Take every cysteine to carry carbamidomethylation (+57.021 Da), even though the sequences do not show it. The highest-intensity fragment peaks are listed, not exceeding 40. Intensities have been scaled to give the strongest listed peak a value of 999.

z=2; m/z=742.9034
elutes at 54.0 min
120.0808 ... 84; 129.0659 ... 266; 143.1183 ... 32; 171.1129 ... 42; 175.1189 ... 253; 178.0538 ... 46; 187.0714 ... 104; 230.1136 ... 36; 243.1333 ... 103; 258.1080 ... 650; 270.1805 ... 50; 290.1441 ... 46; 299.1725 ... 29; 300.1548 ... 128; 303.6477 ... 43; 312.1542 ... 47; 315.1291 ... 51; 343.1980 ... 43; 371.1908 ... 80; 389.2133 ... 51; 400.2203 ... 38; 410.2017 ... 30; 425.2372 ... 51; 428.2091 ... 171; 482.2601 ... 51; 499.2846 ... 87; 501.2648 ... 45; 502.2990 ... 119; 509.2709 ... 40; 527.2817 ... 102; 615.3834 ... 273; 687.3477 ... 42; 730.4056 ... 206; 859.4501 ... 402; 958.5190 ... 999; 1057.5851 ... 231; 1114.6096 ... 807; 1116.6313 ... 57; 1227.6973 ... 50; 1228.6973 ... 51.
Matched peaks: 175.1189 y1, 290.1441 y2, 389.2133 y3, 502.2990 y4, 615.3834 y5, 730.4056 y6, 859.4501 y7, 958.5190 y8, 1057.5851 y9, 1114.6096 y10, 1227.6973 y11, 129.0659 b2, 258.1080 b3, 371.1908 b4, 428.2091 b5, 527.2817 b6, 410.2017 b5-H2O, 509.2709 b6-H2O, 230.1136 a3, 343.1980 a4, 400.2203 a5, 499.2846 a6, 143.1183 internal LG-CO, 171.1129 internal LG, 187.0714 internal GE, 243.1333 internal EL, 270.1805 internal LGV, 300.1548 internal GEL, 1228.6973 y11 iso1
Shortlist:
1) AGELGVVEDLLVDR - 0.99
Mods: none | Elemental formula: C64H109N17O23 | Intensity explained: 91% | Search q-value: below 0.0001 | Source protein: UDP-N-acetylmuramoylalanine--D-glutamate ligase (murD, A0A9R0P231) | Location: 243-256 | Taxon: Amycolatopsis mediterranei | Observed mass: 1483.792 Da | Order not shown by the fragments: A1-G2

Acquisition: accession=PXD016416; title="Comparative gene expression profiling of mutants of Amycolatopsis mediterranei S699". The sample was prepared from Amycolatopsis mediterranei S699. Conditions of this sample: material: cells. Proteins were cut into peptides with trypsin. MS/MS acquired on Q Exactive.